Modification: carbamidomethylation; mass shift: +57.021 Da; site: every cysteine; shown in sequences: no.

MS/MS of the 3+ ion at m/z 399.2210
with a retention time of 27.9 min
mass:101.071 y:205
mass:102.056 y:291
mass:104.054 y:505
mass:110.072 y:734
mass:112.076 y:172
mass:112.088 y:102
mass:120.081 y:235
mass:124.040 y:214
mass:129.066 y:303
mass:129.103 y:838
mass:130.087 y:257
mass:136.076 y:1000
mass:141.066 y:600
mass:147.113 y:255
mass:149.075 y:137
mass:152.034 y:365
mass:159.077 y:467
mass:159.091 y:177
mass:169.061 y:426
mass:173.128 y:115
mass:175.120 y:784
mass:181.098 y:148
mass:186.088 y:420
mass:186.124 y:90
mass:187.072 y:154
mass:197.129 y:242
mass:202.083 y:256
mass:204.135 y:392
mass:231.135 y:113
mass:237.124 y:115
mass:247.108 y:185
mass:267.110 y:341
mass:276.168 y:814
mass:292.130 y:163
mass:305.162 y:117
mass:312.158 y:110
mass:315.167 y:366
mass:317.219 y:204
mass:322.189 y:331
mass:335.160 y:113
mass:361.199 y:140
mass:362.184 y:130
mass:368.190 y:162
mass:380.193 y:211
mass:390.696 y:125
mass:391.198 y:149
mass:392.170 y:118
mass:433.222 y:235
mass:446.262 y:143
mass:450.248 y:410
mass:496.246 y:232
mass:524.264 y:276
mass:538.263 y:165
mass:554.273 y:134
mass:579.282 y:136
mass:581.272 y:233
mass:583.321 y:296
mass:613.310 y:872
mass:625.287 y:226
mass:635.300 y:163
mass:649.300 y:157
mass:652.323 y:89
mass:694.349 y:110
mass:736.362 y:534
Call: GQLSNIHEIGK
Reliability: firm, 99%
Formula: C51H86N16O17
Bond coverage: 6 of 10
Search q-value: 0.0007
From protein: Holliday junction branch migration complex subunit RuvA (ruvA, A0A0B7GU66)
Residues: 130-140
Observed mass: 1194.641 Da
Order not shown by the fragments: G1-Q2, L3-I6
Peak assignments: {"y1-H2O": 129.10, "imm. H": 110.07, "b2-NH3": 169.06, "b2": 186.09, "y2": 204.14, "y5": 583.32, "imm. E": 102.06, "y1-NH3": 130.09, "y1": 147.11, "imm. Q": 101.07, "y3": 317.22, "b4-H2O": 368.19, "y4": 446.26, "y2-H2O": 186.12}

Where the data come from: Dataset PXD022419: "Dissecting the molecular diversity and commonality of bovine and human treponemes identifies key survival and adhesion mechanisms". Digestion of the proteins employed trypsin. Instrument for these spectra: Q Exactive.